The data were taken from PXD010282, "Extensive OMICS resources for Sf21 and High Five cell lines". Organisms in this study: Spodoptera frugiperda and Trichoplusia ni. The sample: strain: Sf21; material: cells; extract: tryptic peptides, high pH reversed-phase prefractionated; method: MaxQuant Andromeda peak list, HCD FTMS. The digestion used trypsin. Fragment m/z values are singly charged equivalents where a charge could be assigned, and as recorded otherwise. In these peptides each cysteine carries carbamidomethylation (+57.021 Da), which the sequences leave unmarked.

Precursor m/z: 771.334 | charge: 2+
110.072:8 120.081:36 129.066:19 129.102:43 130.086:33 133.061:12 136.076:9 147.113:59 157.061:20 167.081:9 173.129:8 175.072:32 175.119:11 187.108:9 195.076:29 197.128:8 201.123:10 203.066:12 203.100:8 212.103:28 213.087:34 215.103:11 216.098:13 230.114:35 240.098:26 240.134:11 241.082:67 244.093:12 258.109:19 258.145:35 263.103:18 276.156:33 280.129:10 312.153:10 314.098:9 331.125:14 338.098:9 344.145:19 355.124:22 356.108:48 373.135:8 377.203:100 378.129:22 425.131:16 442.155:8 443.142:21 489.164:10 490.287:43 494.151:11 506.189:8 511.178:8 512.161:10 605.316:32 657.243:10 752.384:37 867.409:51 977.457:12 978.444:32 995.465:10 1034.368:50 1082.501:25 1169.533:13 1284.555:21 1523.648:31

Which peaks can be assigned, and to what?
y3 (377.203), b2-NH3 (241.082), y1 (147.113), y7 (867.409), b9-H2O (1034.368), b3-NH3 (356.108), y1-H2O (129.102), y4 (490.287), y6 (752.384), imm. F (120.081), y2-H2O (258.145), a2 (230.114), y2 (276.156), y1-NH3 (130.086), y8-NH3 (978.444), y5 (605.316), int. SS (175.072), b2-H2O (240.098), y9 (1082.501), b3-H2O (355.124), int. DFD (378.129), b4-NH3 (443.142), y11 (1284.555), int. SS-H2O (157.061), b2 (258.109), int. DF (263.103), int. SQD (331.125), y10 (1169.533), int. SQ (216.098), y8-H2O (977.457), int. QD (244.093), int. DS (203.066), y8 (995.465), b6-H2O (657.243), b3 (373.135), int. QDFD (506.189), b4-H2O (442.155)

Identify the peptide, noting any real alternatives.
QEDSSQDFDITEK - 99%

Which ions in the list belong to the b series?
b2 and b3.

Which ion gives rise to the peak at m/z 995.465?
m/z 995.465 = y8; the last 8 residues (QDFDITEK), charge 1+.